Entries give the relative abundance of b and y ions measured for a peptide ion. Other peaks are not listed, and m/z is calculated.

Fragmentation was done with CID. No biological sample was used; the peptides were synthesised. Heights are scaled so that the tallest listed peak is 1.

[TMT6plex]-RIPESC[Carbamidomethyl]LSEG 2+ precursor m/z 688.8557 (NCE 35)
1172.630 (rel. int. 0.06) (b8)
1085.598 (rel. int. 0.13) (b7)
991.440 (rel. int. 0.04) (y9)
972.513 (rel. int. 0.09) (b6)
878.356 (rel. int. 0.13) (y8)
812.483 (rel. int. 0.04) (b5)
781.303 (rel. int. 0.01) (y7)
725.451 (rel. int. 0.15) (b4)
652.261 (rel. int. 0.11) (y6)
651.340 (rel. int. 1.00) (b9 2+)
596.408 (rel. int. 0.08) (b3)
586.818 (rel. int. 0.55) (b8 2+)
565.229 (rel. int. 0.08) (y5)
543.302 (rel. int. 0.26) (b7 2+)
499.355 (rel. int. 0.10) (b2)
486.760 (rel. int. 0.26) (b6 2+)
406.745 (rel. int. 0.04) (b5 2+)
405.198 (rel. int. 0.01) (y4)
386.271 (rel. int. 0.16) (b1)
292.114 (rel. int. 0.02) (y3)

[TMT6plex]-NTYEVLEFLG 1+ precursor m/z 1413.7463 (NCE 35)
1338.714 (rel. int. 0.91) (b9)
1225.630 (rel. int. 1.00) (b8)
1078.562 (rel. int. 0.81) (b7)
949.519 (rel. int. 0.36) (b6)
836.435 (rel. int. 0.35) (b5)
737.367 (rel. int. 0.26) (b4)
608.324 (rel. int. 0.05) (b3)
445.261 (rel. int. 0.02) (b2)

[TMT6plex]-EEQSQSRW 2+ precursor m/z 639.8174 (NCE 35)
920.422 (rel. int. 0.36) (y7)
918.437 (rel. int. 0.22) (b6)
831.405 (rel. int. 0.49) (b5)
791.379 (rel. int. 0.44) (y6)
703.346 (rel. int. 0.20) (b4)
663.321 (rel. int. 0.13) (y5)
616.314 (rel. int. 0.52) (b3)
576.289 (rel. int. 0.10) (y4)
537.773 (rel. int. 1.00) (b7 2+)
488.255 (rel. int. 0.57) (b2)
460.715 (rel. int. 0.16) (y7 2+)
448.230 (rel. int. 0.10) (y3)
396.193 (rel. int. 0.03) (y6 2+)
361.198 (rel. int. 0.05) (y2)
359.213 (rel. int. 0.29) (b1)
332.164 (rel. int. 0.03) (y5 2+)
205.097 (rel. int. 0.05) (y1)

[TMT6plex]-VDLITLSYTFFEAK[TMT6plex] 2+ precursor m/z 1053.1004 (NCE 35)
1776.962 (rel. int. 0.14) (y13)
1729.925 (rel. int. 0.07) (b13)
1661.935 (rel. int. 0.34) (y12)
1658.888 (rel. int. 0.16) (b12)
1548.851 (rel. int. 0.25) (y11)
1529.845 (rel. int. 0.08) (b11)
1435.767 (rel. int. 0.84) (y10)
1382.777 (rel. int. 0.03) (b10)
1334.719 (rel. int. 0.38) (y9)
1235.708 (rel. int. 0.16) (b9)
1221.635 (rel. int. 0.99) (y8)
1134.661 (rel. int. 0.51) (b8)
971.540 (rel. int. 0.85) (y6)
884.565 (rel. int. 0.40) (b6)
870.492 (rel. int. 0.30) (y5)
771.481 (rel. int. 0.38) (b5)
723.424 (rel. int. 0.29) (y4)
670.434 (rel. int. 0.64) (b4)
576.355 (rel. int. 0.15) (y3)
557.350 (rel. int. 0.63) (b3)
447.313 (rel. int. 0.33) (y2)
444.266 (rel. int. 1.00) (b2)
376.276 (rel. int. 0.17) (y1)
329.239 (rel. int. 0.09) (b1)

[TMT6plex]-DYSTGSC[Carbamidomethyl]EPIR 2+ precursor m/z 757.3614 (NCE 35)
1339.604 (rel. int. 0.12) (b10)
1226.520 (rel. int. 0.03) (b9)
1169.526 (rel. int. 1.00) (y10)
1129.467 (rel. int. 0.55) (b8)
1006.462 (rel. int. 0.19) (y9)
1000.424 (rel. int. 0.08) (b7)
919.430 (rel. int. 0.10) (y8)
840.394 (rel. int. 0.10) (b6)
818.383 (rel. int. 0.11) (y7)
696.340 (rel. int. 0.08) (b4)
674.329 (rel. int. 0.04) (y5)
595.292 (rel. int. 0.11) (b3)
514.298 (rel. int. 0.03) (y4)
508.260 (rel. int. 0.12) (b2)
385.256 (rel. int. 0.28) (y3)
345.197 (rel. int. 0.61) (b1)

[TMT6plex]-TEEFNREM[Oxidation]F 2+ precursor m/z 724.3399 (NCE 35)
1135.558 (rel. int. 0.05) (b7)
1117.462 (rel. int. 0.22) (y8)
1006.516 (rel. int. 0.20) (b6)
988.419 (rel. int. 0.41) (y7)
859.377 (rel. int. 0.46) (y6)
850.414 (rel. int. 0.34) (b5)
736.371 (rel. int. 0.28) (b4)
712.308 (rel. int. 0.20) (y5)
641.800 (rel. int. 1.00) (b8 2+)
598.265 (rel. int. 0.22) (y4)
589.303 (rel. int. 0.96) (b3)
568.283 (rel. int. 0.83) (b7 2+)
559.235 (rel. int. 0.20) (y8 2+)
503.761 (rel. int. 0.52) (b6 2+)
494.713 (rel. int. 0.05) (y7 2+)
460.260 (rel. int. 0.63) (b2)
442.164 (rel. int. 0.11) (y3)
430.192 (rel. int. 0.16) (y6 2+)
331.218 (rel. int. 0.19) (b1)
313.122 (rel. int. 0.11) (y2)

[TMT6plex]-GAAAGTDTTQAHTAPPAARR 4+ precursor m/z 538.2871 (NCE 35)
1174.590 (rel. int. 0.03) (b11)
975.494 (rel. int. 0.03) (b9)
874.942 (rel. int. 0.03) (b17 2+)
874.447 (rel. int. 0.06) (b8)
861.438 (rel. int. 0.02) (y17 2+)
825.919 (rel. int. 0.12) (y16 2+)
797.408 (rel. int. 0.09) (y15 2+)
773.399 (rel. int. 0.29) (b7)
746.884 (rel. int. 0.26) (y14 2+)
742.371 (rel. int. 0.15) (b14 2+)
738.437 (rel. int. 0.12) (y7)
706.852 (rel. int. 0.06) (b13 2+)
689.371 (rel. int. 0.32) (y13 2+)
667.400 (rel. int. 0.05) (y6)
659.343 (rel. int. 0.17) (b19 3+)
658.372 (rel. int. 0.15) (b6)
656.328 (rel. int. 0.08) (b12 2+)
638.847 (rel. int. 0.65) (y12 2+)
588.323 (rel. int. 0.68) (y11 2+)
574.627 (rel. int. 0.03) (y17 3+)
570.347 (rel. int. 0.09) (y5)
557.324 (rel. int. 0.29) (b5)
550.948 (rel. int. 0.12) (y16 3+)
531.941 (rel. int. 0.02) (y15 3+)
524.294 (rel. int. 0.35) (y10 2+)
500.303 (rel. int. 0.38) (b4)
498.259 (rel. int. 0.25) (y14 3+)
488.775 (rel. int. 0.49) (y9 2+)
473.294 (rel. int. 0.05) (y4)
459.916 (rel. int. 1.00) (y13 3+)
429.266 (rel. int. 0.35) (b3)
426.234 (rel. int. 0.20) (y12 3+)
420.246 (rel. int. 0.26) (y8 2+)
402.257 (rel. int. 0.05) (y3)
392.551 (rel. int. 0.05) (y11 3+)
369.722 (rel. int. 0.08) (y7 2+)
358.229 (rel. int. 0.05) (b2)
349.865 (rel. int. 0.05) (y10 3+)
334.204 (rel. int. 0.28) (y6 2+)
326.186 (rel. int. 0.12) (y9 3+)
285.677 (rel. int. 0.03) (y5 2+)
175.119 (rel. int. 0.03) (y1)

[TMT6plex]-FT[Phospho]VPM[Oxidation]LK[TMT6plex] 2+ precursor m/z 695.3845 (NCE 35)
1014.493 (rel. int. 0.04) (b6)
832.516 (rel. int. 0.76) (y5)
733.448 (rel. int. 1.00) (y4)
657.321 (rel. int. 0.25) (b3)
636.395 (rel. int. 0.02) (y3)
558.253 (rel. int. 0.29) (b2)
489.360 (rel. int. 0.03) (y2)
377.239 (rel. int. 0.10) (b1)
376.276 (rel. int. 0.08) (y1)

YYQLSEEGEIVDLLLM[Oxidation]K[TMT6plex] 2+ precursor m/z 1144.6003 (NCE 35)
1912.925 (rel. int. 0.14) (b16)
1834.008 (rel. int. 0.08) (y14)
1765.889 (rel. int. 0.08) (b15)
1720.924 (rel. int. 0.16) (y13)
1652.805 (rel. int. 0.12) (b14)
1633.892 (rel. int. 0.12) (y12)
1539.721 (rel. int. 0.12) (b13)
1504.849 (rel. int. 0.27) (y11)
1426.637 (rel. int. 0.10) (b12)
1375.807 (rel. int. 0.43) (y10)
1318.785 (rel. int. 0.18) (y9)
1311.610 (rel. int. 0.22) (b11)
1212.542 (rel. int. 0.24) (b10)
1189.743 (rel. int. 0.43) (y8)
1099.458 (rel. int. 0.39) (b9)
1076.659 (rel. int. 1.00) (y7)
1063.069 (rel. int. 0.10) (y16 2+)
981.537 (rel. int. 0.20) (y15 2+)
977.590 (rel. int. 0.88) (y6)
970.415 (rel. int. 0.14) (b8)
917.508 (rel. int. 0.04) (y14 2+)
913.394 (rel. int. 0.27) (b7)
862.563 (rel. int. 0.20) (y5)
860.966 (rel. int. 0.10) (y13 2+)
817.450 (rel. int. 0.04) (y12 2+)
784.351 (rel. int. 0.10) (b6)
752.928 (rel. int. 0.04) (y11 2+)
749.479 (rel. int. 0.31) (y4)
688.407 (rel. int. 0.04) (y10 2+)
655.309 (rel. int. 0.06) (b5)
636.395 (rel. int. 0.39) (y3)
595.375 (rel. int. 0.02) (y8 2+)
568.277 (rel. int. 0.04) (b4)
523.311 (rel. int. 0.12) (y2)
455.193 (rel. int. 0.02) (b3)
376.276 (rel. int. 0.29) (y1)

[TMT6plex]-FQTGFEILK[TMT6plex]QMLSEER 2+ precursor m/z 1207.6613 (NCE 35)
1982.119 (rel. int. 0.03) (b13)
1910.026 (rel. int. 0.20) (y14)
1895.087 (rel. int. 0.15) (b12)
1808.978 (rel. int. 0.25) (y13)
1782.002 (rel. int. 0.10) (b11)
1751.956 (rel. int. 0.09) (y12)
1650.962 (rel. int. 0.19) (b10)
1604.888 (rel. int. 0.20) (y11)
1522.903 (rel. int. 0.28) (b9)
1475.845 (rel. int. 0.52) (y10)
1362.761 (rel. int. 0.48) (y9)
1249.677 (rel. int. 0.47) (y8)
1165.646 (rel. int. 0.59) (b8)
1120.605 (rel. int. 0.75) (b15 2+)
1056.084 (rel. int. 0.16) (b14 2+)
1052.561 (rel. int. 0.68) (b7)
1019.546 (rel. int. 0.22) (y15 2+)
991.563 (rel. int. 0.18) (b13 2+)
955.516 (rel. int. 0.16) (y14 2+)
948.047 (rel. int. 0.35) (b12 2+)
939.477 (rel. int. 1.00) (b6)
904.993 (rel. int. 0.20) (y13 2+)
892.419 (rel. int. 0.57) (y7)
891.505 (rel. int. 0.41) (b11 2+)
876.482 (rel. int. 0.15) (y12 2+)
825.985 (rel. int. 0.35) (b10 2+)
810.435 (rel. int. 0.29) (b5)
802.948 (rel. int. 0.04) (y11 2+)
764.361 (rel. int. 0.23) (y6)
761.955 (rel. int. 0.16) (b9 2+)
738.426 (rel. int. 0.05) (y10 2+)
681.884 (rel. int. 0.01) (y9 2+)
663.366 (rel. int. 0.20) (b4)
633.320 (rel. int. 0.15) (y5)
625.342 (rel. int. 0.03) (y8 2+)
606.345 (rel. int. 0.22) (b3)
520.236 (rel. int. 0.18) (y4)
505.297 (rel. int. 0.34) (b2)
433.204 (rel. int. 0.04) (y3)
377.239 (rel. int. 0.16) (b1)

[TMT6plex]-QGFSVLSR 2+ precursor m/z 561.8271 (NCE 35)
948.535 (rel. int. 0.37) (b7)
861.503 (rel. int. 0.53) (b6)
765.425 (rel. int. 1.00) (y7)
748.419 (rel. int. 0.72) (b5)
708.404 (rel. int. 0.09) (y6)
649.351 (rel. int. 0.26) (b4)
474.303 (rel. int. 0.13) (y4)
415.250 (rel. int. 0.17) (b2)
375.235 (rel. int. 0.08) (y3)
358.229 (rel. int. 0.50) (b1)
262.151 (rel. int. 0.05) (y2)
175.119 (rel. int. 0.17) (y1)

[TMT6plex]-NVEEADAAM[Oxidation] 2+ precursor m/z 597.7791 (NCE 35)
1029.505 (rel. int. 1.00) (b8)
958.468 (rel. int. 0.48) (b7)
887.431 (rel. int. 0.20) (b6)
772.404 (rel. int. 0.17) (b5)
752.277 (rel. int. 0.01) (y7)
701.367 (rel. int. 0.11) (b4)
623.234 (rel. int. 0.04) (y6)
572.324 (rel. int. 0.07) (b3)
494.192 (rel. int. 0.07) (y5)
443.282 (rel. int. 0.04) (b2)
423.154 (rel. int. 0.09) (y4)
344.213 (rel. int. 0.03) (b1)
308.127 (rel. int. 0.08) (y3)
237.090 (rel. int. 0.17) (y2)

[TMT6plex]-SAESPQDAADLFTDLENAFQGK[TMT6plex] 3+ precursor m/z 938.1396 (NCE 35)
1919.907 (rel. int. 0.06) (b16)
1677.781 (rel. int. 0.10) (b14)
1562.754 (rel. int. 0.10) (b13)
1498.774 (rel. int. 0.06) (y11)
1461.706 (rel. int. 0.42) (b12)
1351.706 (rel. int. 0.13) (y10)
1314.637 (rel. int. 0.55) (b11)
1250.658 (rel. int. 0.13) (y9)
1201.553 (rel. int. 0.26) (b10)
1135.631 (rel. int. 0.10) (y8)
1086.526 (rel. int. 0.55) (b9)
1056.526 (rel. int. 0.06) (y17 2+)
1022.547 (rel. int. 0.32) (y7)
1015.489 (rel. int. 0.19) (b8)
944.452 (rel. int. 0.10) (b7)
899.465 (rel. int. 0.16) (y14 2+)
893.504 (rel. int. 0.74) (y6)
863.946 (rel. int. 0.13) (y13 2+)
829.425 (rel. int. 0.13) (b6)
806.433 (rel. int. 0.10) (y12 2+)
779.461 (rel. int. 0.32) (y5)
708.424 (rel. int. 0.84) (y4)
625.833 (rel. int. 0.06) (y9 2+)
604.314 (rel. int. 0.23) (b4)
561.356 (rel. int. 0.77) (y3)
517.282 (rel. int. 0.23) (b3)
433.297 (rel. int. 1.00) (y2)
376.276 (rel. int. 0.35) (y1)
317.202 (rel. int. 0.03) (b1)

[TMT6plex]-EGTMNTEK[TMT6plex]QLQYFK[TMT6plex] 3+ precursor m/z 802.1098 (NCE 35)
1718.915 (rel. int. 0.02) (b11)
1590.856 (rel. int. 0.02) (b10)
1477.772 (rel. int. 0.01) (b9)
1412.867 (rel. int. 0.02) (y7)
1349.714 (rel. int. 0.01) (b8)
1055.609 (rel. int. 0.14) (y6)
1023.558 (rel. int. 0.58) (y13 2+)
1015.027 (rel. int. 0.23) (b13 2+)
995.048 (rel. int. 0.07) (y12 2+)
992.456 (rel. int. 0.31) (b7)
944.524 (rel. int. 0.18) (y11 2+)
941.493 (rel. int. 0.39) (b12 2+)
927.550 (rel. int. 0.42) (y5)
879.004 (rel. int. 0.17) (y10 2+)
863.413 (rel. int. 0.08) (b6)
859.961 (rel. int. 0.80) (b11 2+)
821.982 (rel. int. 0.07) (y9 2+)
814.466 (rel. int. 0.27) (y4)
795.932 (rel. int. 0.02) (b10 2+)
771.458 (rel. int. 0.11) (y8 2+)
762.365 (rel. int. 0.16) (b5)
739.390 (rel. int. 1.00) (b9 2+)
706.937 (rel. int. 0.42) (y7 2+)
686.407 (rel. int. 0.49) (y3)
675.360 (rel. int. 0.40) (b8 2+)
648.322 (rel. int. 0.09) (b4)
523.344 (rel. int. 0.34) (y2)
517.282 (rel. int. 0.09) (b3)
416.234 (rel. int. 0.05) (b2)
376.276 (rel. int. 0.28) (y1)
359.213 (rel. int. 0.18) (b1)